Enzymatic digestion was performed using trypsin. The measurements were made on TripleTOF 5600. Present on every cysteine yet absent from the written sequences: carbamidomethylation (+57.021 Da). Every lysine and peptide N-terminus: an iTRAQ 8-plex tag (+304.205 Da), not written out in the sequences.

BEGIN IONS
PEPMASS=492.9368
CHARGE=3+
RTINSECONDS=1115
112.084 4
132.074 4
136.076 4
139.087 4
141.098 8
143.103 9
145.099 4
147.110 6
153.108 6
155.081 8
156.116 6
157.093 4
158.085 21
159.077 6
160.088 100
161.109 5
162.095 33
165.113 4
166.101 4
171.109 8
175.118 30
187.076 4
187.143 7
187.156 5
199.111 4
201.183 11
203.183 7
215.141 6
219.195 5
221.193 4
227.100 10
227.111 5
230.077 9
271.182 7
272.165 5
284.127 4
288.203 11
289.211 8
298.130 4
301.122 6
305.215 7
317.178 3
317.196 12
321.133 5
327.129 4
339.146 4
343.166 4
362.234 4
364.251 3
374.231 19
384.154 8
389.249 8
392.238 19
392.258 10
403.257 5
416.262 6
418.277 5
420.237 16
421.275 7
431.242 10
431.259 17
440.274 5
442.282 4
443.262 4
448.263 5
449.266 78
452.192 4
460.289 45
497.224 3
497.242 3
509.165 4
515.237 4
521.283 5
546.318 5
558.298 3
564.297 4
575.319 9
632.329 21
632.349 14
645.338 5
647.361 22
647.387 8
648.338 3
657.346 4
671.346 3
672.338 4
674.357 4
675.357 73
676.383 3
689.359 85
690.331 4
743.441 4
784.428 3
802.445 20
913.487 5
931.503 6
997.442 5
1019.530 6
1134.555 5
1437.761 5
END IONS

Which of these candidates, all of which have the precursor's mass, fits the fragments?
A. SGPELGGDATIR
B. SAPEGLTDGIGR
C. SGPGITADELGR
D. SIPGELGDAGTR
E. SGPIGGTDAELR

The peptide is SGPELGGDATIR (A). Per candidate, the matched b and y ions number 13 for A, 2 for B, 5 for C, 3 for D and 6 for E.

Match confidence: near certain
Peak annotations: y1 at 175.118, y2 at 288.203, y3 at 389.249, y4 at 460.289, y5 at 575.319, y6 at 632.329, y7 at 689.359, y8 at 802.445, y9 at 931.503, b1 at 392.238, b2 at 449.266, b3 at 546.318, b4 at 675.357, y2-NH3 at 271.182, y4-H2O at 442.282, y4-NH3 at 443.262, y5-NH3 at 558.298, y7-H2O at 671.346, y7-NH3 at 672.338, y8-H2O at 784.428, y9-H2O at 913.487, b2-H2O at 431.259, b4-H2O at 657.346, a1 at 364.251, a2 at 421.275, internal-GP at 155.081, internal-TI-CO at 187.143, internal-TI at 215.141, internal-GGD at 230.077, intact tag at 305.215